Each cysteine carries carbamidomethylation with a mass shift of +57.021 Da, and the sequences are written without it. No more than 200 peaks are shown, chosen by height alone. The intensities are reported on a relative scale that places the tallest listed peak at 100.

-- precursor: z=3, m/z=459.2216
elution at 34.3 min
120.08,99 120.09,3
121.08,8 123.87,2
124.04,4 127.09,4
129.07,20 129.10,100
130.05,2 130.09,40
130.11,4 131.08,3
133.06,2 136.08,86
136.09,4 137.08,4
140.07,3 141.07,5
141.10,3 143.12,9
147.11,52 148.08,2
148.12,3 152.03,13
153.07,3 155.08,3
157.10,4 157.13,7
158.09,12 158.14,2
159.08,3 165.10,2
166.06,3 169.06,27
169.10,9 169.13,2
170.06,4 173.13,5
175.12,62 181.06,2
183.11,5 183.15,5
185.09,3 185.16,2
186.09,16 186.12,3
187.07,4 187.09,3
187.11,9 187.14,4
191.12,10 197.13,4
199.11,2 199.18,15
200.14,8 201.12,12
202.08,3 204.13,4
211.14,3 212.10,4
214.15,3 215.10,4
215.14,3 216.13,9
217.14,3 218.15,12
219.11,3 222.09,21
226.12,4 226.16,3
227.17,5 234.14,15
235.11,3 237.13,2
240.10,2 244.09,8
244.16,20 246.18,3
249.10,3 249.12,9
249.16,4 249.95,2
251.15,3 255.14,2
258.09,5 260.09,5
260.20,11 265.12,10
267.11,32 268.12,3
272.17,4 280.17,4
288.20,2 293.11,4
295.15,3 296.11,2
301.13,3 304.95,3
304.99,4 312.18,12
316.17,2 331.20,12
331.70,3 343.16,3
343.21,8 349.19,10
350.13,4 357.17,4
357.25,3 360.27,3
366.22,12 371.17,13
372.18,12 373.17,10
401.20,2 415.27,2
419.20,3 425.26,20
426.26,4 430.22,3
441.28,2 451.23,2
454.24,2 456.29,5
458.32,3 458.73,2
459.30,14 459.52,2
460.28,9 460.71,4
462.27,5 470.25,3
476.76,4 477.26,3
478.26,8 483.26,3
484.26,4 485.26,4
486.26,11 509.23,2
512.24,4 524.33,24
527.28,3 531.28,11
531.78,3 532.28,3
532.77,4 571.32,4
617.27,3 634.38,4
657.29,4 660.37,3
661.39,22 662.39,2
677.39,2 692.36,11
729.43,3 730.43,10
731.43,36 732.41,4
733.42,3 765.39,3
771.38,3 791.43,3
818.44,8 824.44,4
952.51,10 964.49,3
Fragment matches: 175.12: y1 +R | 312.18: y2 +H | 425.26: y3 +L | 524.33: y4 +V | 661.39: y5 +H | 331.20: y5++ | 952.51: y8 +GAY | 476.76: y8++ | 158.09: y1-NH3 | 295.15: y2-NH3 | 532.77: y9-NH3++ | 267.11: a2 | 350.13: internal YEG | 136.08: immonium Y | 137.08: immonium Y iso1 | 268.12: a2 iso1 | 331.70: y5++ iso1 | 477.26: y8++ iso1 | 662.39: y5 iso1
Interpretation: MYEGAYHVLHR
Estimated probability: 0.99
Mass error: -5.3 ppm; Protein match: Monoglyceride lipase (Mgll, O35678); Taxon: Mus musculus; Precursor neutral mass: 1374.643 Da

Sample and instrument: The sample derives from Mus musculus. The sample: material: male germ cells; fraction: fraction 3. Peptides were produced with trypsin as the protease. Instrument: Q Exactive HF, HCD.